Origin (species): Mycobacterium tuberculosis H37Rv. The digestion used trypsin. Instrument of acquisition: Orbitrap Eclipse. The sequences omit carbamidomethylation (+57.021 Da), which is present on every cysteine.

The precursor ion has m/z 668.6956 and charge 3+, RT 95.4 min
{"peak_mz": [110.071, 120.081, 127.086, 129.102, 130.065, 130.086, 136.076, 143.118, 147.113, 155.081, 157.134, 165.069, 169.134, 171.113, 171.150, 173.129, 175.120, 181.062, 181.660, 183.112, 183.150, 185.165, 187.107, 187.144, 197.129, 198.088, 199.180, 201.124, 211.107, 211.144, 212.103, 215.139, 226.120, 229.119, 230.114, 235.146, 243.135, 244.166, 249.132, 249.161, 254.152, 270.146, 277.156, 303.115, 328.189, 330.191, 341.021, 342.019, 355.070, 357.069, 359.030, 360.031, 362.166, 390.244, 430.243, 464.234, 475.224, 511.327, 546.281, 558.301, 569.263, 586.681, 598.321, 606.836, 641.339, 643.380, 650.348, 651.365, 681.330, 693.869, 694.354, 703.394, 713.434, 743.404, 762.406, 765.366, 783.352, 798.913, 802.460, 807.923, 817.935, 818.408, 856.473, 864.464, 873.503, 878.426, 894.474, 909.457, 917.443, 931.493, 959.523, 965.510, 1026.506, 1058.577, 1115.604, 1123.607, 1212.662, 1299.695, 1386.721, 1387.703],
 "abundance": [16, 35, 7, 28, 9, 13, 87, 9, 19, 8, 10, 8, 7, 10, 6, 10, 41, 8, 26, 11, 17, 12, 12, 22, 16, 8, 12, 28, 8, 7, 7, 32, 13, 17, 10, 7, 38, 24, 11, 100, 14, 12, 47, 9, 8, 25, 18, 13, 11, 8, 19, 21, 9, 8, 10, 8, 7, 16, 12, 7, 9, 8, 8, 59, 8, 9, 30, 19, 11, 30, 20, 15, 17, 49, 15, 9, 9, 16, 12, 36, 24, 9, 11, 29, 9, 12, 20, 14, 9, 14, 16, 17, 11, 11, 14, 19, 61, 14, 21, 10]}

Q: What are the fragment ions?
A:
- y1, 147.113
- y4, 464.234
- y8, 959.523
- y9, 1058.577
- y10, 1115.604
- y10++, 558.301
- y11, 1212.662
- y11++, 606.836
- y12, 1299.695
- y12++, 650.348
- y13, 1386.721
- y13++, 693.869
- y14++, 743.404
- y15++, 807.923
- y16++, 864.464
- b2, 277.156
- b3, 390.244
- y1-H2O, 129.102
- y1-NH3, 130.086
- y11-NH3++, 598.321
- y12-H2O++, 641.339
- y15-H2O++, 798.913
- b14-NH3++, 762.406
- a2, 249.161
- internal PGV, 254.152
- Imm-Y, 136.076

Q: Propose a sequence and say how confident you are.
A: YLLEVSSPGVERPLTSEK
Conf.: confident

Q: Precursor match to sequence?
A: The expected m/z is 668.6931, making the error +3.7 ppm.

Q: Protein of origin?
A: Ribosome maturation factor RimP (rimP, P9WH17), residues 79 to 96.

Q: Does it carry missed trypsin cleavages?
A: Zero missed sites.